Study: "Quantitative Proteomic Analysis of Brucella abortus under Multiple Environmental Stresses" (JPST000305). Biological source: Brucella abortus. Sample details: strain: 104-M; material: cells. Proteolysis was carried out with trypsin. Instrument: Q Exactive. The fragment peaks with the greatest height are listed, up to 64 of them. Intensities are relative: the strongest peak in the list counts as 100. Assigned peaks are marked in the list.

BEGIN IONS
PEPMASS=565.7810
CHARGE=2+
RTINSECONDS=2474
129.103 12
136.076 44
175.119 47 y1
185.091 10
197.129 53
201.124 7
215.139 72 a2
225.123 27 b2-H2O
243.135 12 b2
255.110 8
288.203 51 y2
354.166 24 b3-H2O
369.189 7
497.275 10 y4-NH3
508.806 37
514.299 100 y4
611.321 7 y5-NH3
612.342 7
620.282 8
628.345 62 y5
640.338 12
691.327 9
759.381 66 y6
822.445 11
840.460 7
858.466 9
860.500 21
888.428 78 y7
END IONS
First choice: ELEMNPELR
Conf.: firm
Close rivals: nothing close
Formula: C47H79N13O17S
Theoretical neutral mass: 1129.5438 Da
Precursor neutral mass: 1129.547 Da
Order not shown by the fragments: E1-L2, P6-E7